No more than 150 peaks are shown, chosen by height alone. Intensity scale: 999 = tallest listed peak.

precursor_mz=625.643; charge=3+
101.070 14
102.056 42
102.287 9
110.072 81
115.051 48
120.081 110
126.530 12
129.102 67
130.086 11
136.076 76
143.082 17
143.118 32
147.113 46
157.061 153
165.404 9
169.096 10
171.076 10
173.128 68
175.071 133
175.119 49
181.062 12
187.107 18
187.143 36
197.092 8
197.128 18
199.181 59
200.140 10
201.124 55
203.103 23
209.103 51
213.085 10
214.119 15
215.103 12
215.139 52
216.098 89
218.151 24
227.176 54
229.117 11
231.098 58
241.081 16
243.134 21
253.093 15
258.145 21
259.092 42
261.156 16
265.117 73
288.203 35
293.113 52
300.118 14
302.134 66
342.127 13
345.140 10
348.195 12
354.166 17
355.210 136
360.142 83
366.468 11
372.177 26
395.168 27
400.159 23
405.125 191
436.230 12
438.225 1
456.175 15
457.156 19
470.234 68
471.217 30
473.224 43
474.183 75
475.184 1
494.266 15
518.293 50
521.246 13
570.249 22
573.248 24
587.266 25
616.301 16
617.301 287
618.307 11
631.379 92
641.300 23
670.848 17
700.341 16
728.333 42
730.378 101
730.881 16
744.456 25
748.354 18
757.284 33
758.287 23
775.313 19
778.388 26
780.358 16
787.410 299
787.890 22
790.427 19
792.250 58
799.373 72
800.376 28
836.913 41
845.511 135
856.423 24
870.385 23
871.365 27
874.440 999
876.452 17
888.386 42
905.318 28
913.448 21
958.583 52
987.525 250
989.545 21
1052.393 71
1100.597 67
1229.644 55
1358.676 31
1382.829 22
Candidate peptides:
1) SDVNTEELISGIFDHAK, probability 0.99
Chemical formula: C81H127N21O30
Monoisotopic mass: 1873.9058 Da
From protein: AT05261p (CG31652, Q58CJ1)
Position in protein: 1856-1872
Measured neutral mass: 1873.907 Da
Order not shown by the fragments: S1-D2, N4-T5
Fragment annotation: [(102.056, "Imm-E"), (110.072, "Imm-H"), (120.081, "Imm-F"), (129.102, "y1-18"), (130.086, "y1-17"), (147.113, "y1"), (175.071, "a2"), (187.107, "DV-28 internal"), (199.181, "LI-28 internal"), (200.140, "y2-18"), (201.124, "y2-17"), (203.103, "TE-28 internal"), (209.103, "HA internal"), (213.085, "TE-18 internal"), (214.119, "VN internal"), (215.103, "DV internal"), (215.139, "EL-28 internal"), (216.098, "NT internal"), (218.151, "y2"), (227.176, "LI internal"), (231.098, "TE internal"), (241.081, "EE-18 internal"), (243.134, "EL internal"), (253.093, "DH internal"), (258.145, "ISG internal"), (259.092, "EE internal"), (302.134, "b3"), (342.127, "TEE-18 internal"), (345.140, "NTE internal"), (354.166, "EEL-18 internal"), (355.210, "y3"), (360.142, "TEE internal"), (372.177, "EEL internal"), (400.159, "FDH internal"), (470.234, "y4"), (473.224, "TEEL internal"), (474.183, "NTEE internal"), (475.184, "NTEE internal iso1"), (494.266, "y9^2"), (617.301, "y5"), (618.307, "y5 iso1"), (670.848, "y12-18^2"), (730.378, "y6"), (757.284, "b7-18"), (758.287, "b7-18 iso1"), (775.313, "b7"), (778.388, "y14-18^2"), (787.410, "y7"), (836.913, "y15^2"), (856.423, "y8-18"), (870.385, "b8-18"), (871.365, "b8-17"), (874.440, "y8"), (888.386, "b8"), (987.525, "y9"), (1100.597, "y10"), (1229.644, "y11"), (1358.676, "y12")]
Further peaks fit a co-eluting peptide: EYITLLTELR [z=2] - y1 175.119, y2 288.203, b2 293.113, y4 518.293, y5 631.379, y6 744.456, y7 845.511

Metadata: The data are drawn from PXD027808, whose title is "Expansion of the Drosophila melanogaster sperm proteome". The sample was prepared from Drosophila melanogaster. The sample: strain: w1118; material: sperm from seminal vesicles; time: 7 days old; medium: cornmeal medium. Proteins were subjected to digestion with trypsin. Instrument = Q Exactive.